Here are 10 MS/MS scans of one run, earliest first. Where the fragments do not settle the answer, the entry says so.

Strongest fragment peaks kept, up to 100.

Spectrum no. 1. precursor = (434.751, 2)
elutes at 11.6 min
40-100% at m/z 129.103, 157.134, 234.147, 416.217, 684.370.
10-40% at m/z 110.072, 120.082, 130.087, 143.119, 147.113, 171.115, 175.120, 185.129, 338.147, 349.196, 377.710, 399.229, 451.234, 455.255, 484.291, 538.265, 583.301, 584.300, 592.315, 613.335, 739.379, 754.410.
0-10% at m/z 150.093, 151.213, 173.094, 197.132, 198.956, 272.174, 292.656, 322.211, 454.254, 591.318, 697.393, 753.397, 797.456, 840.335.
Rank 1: ALAEHLSK (prob. 0.99)
Formula: C38H65N11O12
Matched peaks: Imm-H 110.072; y1-H2O 129.103; y1-NH3 130.087; y1 147.113; a2 157.134; b2 185.129; y2 234.147; internal AEH 338.147; y7²⁺ 399.229; internal LAEH 451.234; y4 484.291; y5 613.335; y6 684.370; y7 797.456

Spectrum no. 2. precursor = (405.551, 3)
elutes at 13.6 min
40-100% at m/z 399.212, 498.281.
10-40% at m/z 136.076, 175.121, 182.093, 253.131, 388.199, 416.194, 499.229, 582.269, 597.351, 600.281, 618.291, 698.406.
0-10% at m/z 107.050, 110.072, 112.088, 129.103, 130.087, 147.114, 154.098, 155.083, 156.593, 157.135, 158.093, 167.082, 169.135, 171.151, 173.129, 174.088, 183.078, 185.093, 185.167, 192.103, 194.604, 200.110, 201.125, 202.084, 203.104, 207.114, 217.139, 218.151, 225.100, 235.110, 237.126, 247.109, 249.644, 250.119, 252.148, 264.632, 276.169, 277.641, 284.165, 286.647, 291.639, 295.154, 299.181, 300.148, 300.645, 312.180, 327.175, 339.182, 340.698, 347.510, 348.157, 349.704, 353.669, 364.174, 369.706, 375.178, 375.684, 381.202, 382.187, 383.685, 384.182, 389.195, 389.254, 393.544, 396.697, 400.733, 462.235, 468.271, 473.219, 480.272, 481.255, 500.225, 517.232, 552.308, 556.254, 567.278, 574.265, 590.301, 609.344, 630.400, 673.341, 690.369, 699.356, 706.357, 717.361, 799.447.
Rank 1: QAAYT(-18.01)TVVSHR (prob. 0.60) / other (prob. 0.40)
Matched peaks: Imm-H 110.072; Imm-R-NH3 112.088; Imm-Y 136.076; y2²⁺ 156.593; y1-NH3 158.093; internal T(-18.01)T-H2O 167.082; internal TV-CO 173.129; y1 175.121; b2-H2O 182.093; b2-NH3 183.078; internal T(-18.01)T 185.093; y3²⁺ 200.110; internal TV 201.125; internal AY-CO 207.114; internal SH 225.100; internal AY 235.110; internal YT(-18.01) 247.109; y4²⁺ 249.644; b3-H2O 253.131; internal T(-18.01)TV 284.165; y2-NH3 295.154; y5²⁺ 299.181; y2 312.180; y9³⁺ 339.182; y6-H2O²⁺ 340.698; internal YT(-18.01)T 348.157; y6²⁺ 349.704; y3-H2O 381.202; y3-NH3 382.187; y3 399.212; b4-H2O 416.194; y4-H2O 480.272; y4-NH3 481.255; y4 498.281; b5-H2O 499.229; a6 590.301; y5 597.351; b6-H2O 600.281; b6 618.291; y6 698.406; b7-H2O 699.356; b7 717.361

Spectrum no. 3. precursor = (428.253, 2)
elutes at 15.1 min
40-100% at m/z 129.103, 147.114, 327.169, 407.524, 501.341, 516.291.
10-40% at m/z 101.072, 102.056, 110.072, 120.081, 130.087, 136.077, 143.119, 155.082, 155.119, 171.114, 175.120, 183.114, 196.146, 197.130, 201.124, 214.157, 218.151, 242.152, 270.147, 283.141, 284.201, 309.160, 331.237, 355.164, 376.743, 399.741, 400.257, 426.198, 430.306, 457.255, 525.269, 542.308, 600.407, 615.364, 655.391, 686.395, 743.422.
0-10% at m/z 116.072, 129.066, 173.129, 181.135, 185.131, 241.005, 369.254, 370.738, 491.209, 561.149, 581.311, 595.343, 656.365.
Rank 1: GDT(-18.01)VAVIAK (prob. 0.50) / GD(-18.01)TVAVIAK (prob. 0.40)
Matched peaks, taking the likeliest candidate: y1-H2O 129.103; y1-NH3 130.087; y1 147.114; y2-NH3 201.124; y2 218.151; a4 327.169; y3 331.237; b4 355.164; y8²⁺ 399.741; b5 426.198; y4 430.306; y5 501.341; b6 525.269; y6 600.407

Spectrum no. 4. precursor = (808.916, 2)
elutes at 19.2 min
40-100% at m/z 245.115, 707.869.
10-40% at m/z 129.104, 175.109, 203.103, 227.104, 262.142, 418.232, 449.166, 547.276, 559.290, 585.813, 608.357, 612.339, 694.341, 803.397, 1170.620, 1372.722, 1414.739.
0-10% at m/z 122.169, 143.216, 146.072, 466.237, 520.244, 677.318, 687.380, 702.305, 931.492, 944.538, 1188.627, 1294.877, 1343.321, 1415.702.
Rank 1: TTPEGSIKPFEGKPE (prob. 0.90)
Formula: C72H113N17O25
Matched peaks: a2 175.109; b2 203.103; y2-H2O 227.104; y2 245.115; internal PFEGK 559.290; y11-H2O²⁺ 585.813; internal PEGSIK 612.339; y13²⁺ 707.869; y7 803.397; y8 931.492; y11-H2O 1170.620; y11 1188.627; b13 1372.722; y13 1414.739

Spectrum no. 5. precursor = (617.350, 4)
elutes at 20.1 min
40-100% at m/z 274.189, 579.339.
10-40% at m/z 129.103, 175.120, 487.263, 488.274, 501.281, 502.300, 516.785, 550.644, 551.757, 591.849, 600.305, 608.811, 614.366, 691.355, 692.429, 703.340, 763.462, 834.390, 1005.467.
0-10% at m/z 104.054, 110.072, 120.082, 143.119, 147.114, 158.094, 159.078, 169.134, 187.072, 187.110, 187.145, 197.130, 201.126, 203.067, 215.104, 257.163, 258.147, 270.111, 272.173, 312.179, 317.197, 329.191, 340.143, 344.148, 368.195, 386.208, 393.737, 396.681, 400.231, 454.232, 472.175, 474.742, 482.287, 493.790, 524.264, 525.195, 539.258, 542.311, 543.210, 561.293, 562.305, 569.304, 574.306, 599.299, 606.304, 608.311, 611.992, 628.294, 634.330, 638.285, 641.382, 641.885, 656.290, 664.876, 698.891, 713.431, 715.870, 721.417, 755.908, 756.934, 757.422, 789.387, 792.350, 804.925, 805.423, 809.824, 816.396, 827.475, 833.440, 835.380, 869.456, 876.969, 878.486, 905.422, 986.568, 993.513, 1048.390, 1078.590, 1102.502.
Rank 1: TKKLTTNAGAPVVDNQNVLTAGPR at M+1 (prob. 0.98)
Formula: C105H181N33O35
Matched peaks: y1-NH3 158.094; y1 175.120; y2 272.173; y3 329.191; y4 400.231; b10²⁺ 493.790; y5 501.281; b11²⁺ 542.311; b12²⁺ 591.849; y6 614.366; b13²⁺ 641.382; b13²⁺ iso1 641.885; b14²⁺ 698.891; y7 713.431; b15²⁺ 755.908; y8 827.475; b17²⁺ 876.969; b10 986.568

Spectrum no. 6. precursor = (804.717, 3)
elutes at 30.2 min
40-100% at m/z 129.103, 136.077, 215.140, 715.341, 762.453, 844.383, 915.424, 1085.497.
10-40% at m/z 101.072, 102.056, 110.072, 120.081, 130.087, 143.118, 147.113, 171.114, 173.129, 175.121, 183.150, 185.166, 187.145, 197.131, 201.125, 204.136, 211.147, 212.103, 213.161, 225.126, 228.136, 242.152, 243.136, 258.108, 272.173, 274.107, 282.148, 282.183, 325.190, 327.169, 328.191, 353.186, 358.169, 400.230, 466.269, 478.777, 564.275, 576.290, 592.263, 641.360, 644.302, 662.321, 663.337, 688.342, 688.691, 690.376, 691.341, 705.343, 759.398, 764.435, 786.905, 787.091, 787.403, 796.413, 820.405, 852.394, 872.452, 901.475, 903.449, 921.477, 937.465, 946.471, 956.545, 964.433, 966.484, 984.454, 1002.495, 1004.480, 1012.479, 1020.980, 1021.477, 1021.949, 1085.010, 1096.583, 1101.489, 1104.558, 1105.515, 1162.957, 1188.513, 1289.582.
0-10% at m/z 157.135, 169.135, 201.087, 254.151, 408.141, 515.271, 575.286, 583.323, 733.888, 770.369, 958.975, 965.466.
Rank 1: ELGALIEHMQTSGEAEAEDQPR at M+1 (prob. 0.99)
Formula: C99H159N29O39S
Matched peaks: Imm-Q 101.072; a1 102.056; Imm-H 110.072; y1 175.121; a2 215.140; b2-H2O 225.126; internal LGA 242.152; b2 243.136; internal GEA 258.108; y2 272.173; internal SGE 274.107; b3-H2O 282.148; b4-H2O 353.186; y6²⁺ 358.169; y3 400.230; b5-H2O 466.269; y4 515.271; y5 644.302; y6 715.341; y7 844.383; y8 915.424; y17²⁺ 964.433; y18-NH3²⁺ 1012.479; y18²⁺ 1020.980; y18²⁺ iso1 1021.477; y20²⁺ 1085.010; y10 1101.489; b10-H2O 1104.558; y11 1188.513; y12 1289.582

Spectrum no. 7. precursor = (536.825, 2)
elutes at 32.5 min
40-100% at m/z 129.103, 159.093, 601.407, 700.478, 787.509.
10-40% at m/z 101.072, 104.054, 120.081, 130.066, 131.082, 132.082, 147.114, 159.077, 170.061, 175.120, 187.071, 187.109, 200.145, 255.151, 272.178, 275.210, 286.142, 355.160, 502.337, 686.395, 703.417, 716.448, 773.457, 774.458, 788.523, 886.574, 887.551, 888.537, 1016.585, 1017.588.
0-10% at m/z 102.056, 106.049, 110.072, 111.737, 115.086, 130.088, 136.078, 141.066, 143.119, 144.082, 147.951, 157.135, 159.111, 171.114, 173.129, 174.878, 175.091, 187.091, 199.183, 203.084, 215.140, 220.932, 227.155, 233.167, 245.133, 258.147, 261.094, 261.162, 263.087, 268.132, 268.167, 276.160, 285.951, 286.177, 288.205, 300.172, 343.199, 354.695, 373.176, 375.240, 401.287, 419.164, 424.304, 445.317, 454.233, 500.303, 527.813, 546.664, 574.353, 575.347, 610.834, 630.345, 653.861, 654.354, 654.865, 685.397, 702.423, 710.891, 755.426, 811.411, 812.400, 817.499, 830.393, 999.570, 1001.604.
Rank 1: ADVSVVTLLR (prob. 0.99)
Formula: C47H85N13O15
Matched peaks: a2 159.077; y1 175.120; b2 187.071; a3 258.147; b3-H2O 268.132; internal VSV-H2O 268.167; b3 286.142; internal VSV 286.177; y2 288.205; b4-H2O 355.160; b4 373.176; y3 401.287; b5-H2O 454.233; y4 502.337; y5 601.407; b7-H2O 654.354; y6 700.478; y7 787.509; y8 886.574; y9 1001.604

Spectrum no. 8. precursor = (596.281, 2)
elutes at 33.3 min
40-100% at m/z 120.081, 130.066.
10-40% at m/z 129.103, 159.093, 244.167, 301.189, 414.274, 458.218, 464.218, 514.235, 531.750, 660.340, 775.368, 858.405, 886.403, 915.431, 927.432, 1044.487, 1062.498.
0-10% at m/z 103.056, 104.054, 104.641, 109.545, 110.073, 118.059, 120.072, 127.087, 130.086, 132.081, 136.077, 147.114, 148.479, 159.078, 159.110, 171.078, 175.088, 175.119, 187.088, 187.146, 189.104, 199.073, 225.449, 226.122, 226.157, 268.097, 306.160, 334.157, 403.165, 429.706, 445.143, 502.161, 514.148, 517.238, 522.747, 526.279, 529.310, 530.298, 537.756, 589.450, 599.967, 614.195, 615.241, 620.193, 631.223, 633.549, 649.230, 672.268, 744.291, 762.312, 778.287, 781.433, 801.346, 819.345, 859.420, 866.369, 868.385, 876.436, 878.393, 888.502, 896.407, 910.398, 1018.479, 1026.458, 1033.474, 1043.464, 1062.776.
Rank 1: FWT(-18.01)DMDLGPK (prob. 0.90)
Formula: C56H78N12O15S
Matched peaks: Imm-M 104.054; Imm-F 120.081; y1-H2O 129.103; y1-NH3 130.086; y1 147.114; Imm-W 159.093; internal T(-18.01)D-CO 171.078; internal T(-18.01)D 199.073; y2-H2O 226.157; y2 244.167; y3 301.189; a2 306.160; b2 334.157; y4 414.274; y8²⁺ 429.706; internal T(-18.01)DMD 445.143; y9-NH3²⁺ 514.235; y9²⁺ 522.747; y6 660.340; y7 775.368; b6 778.287; y8 858.405; y9 1044.487

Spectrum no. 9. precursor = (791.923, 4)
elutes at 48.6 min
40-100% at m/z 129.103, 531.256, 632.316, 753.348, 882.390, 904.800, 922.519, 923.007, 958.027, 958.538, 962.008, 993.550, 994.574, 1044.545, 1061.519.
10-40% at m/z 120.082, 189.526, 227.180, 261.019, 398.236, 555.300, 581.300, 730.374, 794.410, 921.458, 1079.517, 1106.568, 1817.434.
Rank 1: VAASHPETGAASVAAGLTLWKHTLDFLSANK at M+1 (prob. 0.60) / other (prob. 0.40)
Matched peaks: Imm-F 120.082; y1-H2O 129.103; b12-H2O²⁺ 531.256; y12²⁺ 730.374; y7 794.410; b10 921.458; y16²⁺ 922.519; y17²⁺ 958.027; y17²⁺ iso1 958.538; y18²⁺ 993.550; b12-H2O 1061.519; b12 1079.517

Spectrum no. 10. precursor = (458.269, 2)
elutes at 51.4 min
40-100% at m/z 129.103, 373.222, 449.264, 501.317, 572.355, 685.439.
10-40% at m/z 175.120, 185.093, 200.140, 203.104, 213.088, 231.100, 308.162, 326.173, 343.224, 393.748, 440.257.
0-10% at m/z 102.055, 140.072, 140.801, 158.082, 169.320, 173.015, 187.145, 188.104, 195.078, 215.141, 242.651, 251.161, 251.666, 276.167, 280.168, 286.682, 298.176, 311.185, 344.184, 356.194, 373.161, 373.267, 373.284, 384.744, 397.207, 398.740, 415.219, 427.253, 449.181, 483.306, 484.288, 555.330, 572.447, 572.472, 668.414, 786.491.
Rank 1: ETLAKPTR (prob. 0.99)
Formula: C39H70N12O13
Matched peaks: a1 102.055; y1 175.120; internal TL-CO 187.145; internal AK 200.140; a2 203.104; b2-H2O 213.088; internal TL 215.141; b2 231.100; y4-NH3²⁺ 242.651; y4²⁺ 251.161; y2 276.167; y5²⁺ 286.682; b3-H2O 326.173; y6²⁺ 343.224; b3 344.184; y3-NH3 356.194; y3 373.222; y7-H2O²⁺ 384.744; y7²⁺ 393.748; b4-H2O 397.207; b4 415.219; precursor-H2O²⁺ 449.264; y4-H2O 483.306; y4-NH3 484.288; y4 501.317; y5-NH3 555.330; y5 572.355; y6-NH3 668.414; y6 685.439; y7 786.491

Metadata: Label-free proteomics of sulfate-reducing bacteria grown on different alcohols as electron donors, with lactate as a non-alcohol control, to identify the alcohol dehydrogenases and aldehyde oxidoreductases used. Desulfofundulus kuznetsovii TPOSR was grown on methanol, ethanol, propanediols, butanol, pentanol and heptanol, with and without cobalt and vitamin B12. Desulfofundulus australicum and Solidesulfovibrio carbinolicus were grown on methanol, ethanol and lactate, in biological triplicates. Conditions of this sample: material: cells; genotype: wild type; treatment: electron donor: methanol; dose: 20 mM; medium: sulfate basal medium with cobalt and vitamin B12; time: mid-exponential phase. Peptides were produced with trypsin as the protease. Precursors were fragmented using HCD; instrument: Orbitrap Exploris 480.